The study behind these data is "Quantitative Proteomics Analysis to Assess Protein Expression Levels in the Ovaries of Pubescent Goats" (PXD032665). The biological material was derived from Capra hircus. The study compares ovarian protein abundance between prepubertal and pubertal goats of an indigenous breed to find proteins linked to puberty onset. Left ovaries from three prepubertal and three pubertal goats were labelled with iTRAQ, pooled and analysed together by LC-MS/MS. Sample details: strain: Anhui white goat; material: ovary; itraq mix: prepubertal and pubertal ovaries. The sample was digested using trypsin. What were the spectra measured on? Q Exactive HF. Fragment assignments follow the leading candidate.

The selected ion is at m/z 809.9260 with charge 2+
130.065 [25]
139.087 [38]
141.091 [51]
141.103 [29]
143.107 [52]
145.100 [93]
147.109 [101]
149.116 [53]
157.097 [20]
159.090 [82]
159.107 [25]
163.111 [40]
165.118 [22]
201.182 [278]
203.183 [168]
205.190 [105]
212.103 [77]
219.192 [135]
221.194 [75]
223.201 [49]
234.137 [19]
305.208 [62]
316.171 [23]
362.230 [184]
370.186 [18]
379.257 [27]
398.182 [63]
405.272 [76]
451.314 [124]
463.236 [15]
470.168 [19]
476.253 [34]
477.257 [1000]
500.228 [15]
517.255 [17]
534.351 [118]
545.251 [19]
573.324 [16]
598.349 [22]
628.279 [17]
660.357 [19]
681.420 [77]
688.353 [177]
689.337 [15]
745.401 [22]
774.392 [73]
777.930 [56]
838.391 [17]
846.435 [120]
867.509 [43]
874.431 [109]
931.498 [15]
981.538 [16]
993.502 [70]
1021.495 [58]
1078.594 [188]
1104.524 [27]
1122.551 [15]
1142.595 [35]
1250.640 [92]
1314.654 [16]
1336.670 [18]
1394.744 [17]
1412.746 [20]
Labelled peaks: 477.26 -> b2, 1078.59 -> y6-CH4SO, 362.23 -> b1, 688.35 -> b4, 451.31 -> y1, 846.44 -> a5, 534.35 -> y2-CH4SO, 874.43 -> b5, 159.09 -> immonium W, 681.42 -> y3-CH4SO, 993.50 -> a6, 398.18 -> PNW internal, 305.21 -> cleaved tag, 1021.50 -> b6, 1142.60 -> y6, 598.35 -> y2, 660.36 -> a4, 981.54 -> y5-CH4SO, 931.50 -> y4
Proposed peptide: [iTRAQ8plex]-GDPNWFM[Oxidation]K[iTRAQ8plex] 99%
PTMs: an iTRAQ 8-plex tag on the N-terminus, oxidation on M7 and an iTRAQ 8-plex tag on K8
Formula: C60[13C]14H111N17[15N]2O19S
Mass error: -3.7 ppm
Share of listed intensity explained: 54%
Backbone bonds with an ion: 6 of 7
Observed mass: 1617.837 Da
Residues whose order the peaks leave open: P3-N4